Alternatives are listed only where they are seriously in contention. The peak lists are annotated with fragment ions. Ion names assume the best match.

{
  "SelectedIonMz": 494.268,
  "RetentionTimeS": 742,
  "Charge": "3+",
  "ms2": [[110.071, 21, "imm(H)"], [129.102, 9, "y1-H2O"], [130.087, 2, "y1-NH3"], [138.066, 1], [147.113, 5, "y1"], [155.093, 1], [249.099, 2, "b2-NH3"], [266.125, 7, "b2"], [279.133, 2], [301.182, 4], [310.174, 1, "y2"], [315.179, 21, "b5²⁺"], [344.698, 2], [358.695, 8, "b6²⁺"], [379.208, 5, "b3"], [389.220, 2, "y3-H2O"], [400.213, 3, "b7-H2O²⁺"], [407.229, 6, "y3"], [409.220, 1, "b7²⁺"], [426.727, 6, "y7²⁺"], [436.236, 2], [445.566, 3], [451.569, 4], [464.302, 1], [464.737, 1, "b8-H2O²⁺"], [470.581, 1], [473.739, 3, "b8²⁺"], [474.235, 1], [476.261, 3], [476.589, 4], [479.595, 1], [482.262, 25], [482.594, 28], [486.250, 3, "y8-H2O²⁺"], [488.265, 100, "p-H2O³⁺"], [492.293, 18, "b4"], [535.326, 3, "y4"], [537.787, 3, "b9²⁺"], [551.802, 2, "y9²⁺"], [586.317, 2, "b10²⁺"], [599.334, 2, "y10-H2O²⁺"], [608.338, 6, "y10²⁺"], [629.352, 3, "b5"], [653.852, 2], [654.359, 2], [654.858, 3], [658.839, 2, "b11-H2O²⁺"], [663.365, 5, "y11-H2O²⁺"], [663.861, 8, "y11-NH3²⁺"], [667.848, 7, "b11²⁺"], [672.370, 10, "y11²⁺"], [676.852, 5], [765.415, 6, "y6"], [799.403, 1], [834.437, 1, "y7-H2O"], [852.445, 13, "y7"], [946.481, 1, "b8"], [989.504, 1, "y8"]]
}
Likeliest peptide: HQIIHSTEKPYK (99%)
PTMs: none
Monoisotopic mass: 1479.7834 Da
Backbone bonds with an ion: 11 of 11
Precursor neutral mass: 1479.782 Da
Order taken from the database: none

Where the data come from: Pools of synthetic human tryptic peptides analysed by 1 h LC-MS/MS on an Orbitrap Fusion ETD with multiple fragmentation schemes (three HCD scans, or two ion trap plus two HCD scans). The peptide ions were fragmented by HCD. The sample consists of synthetic peptides.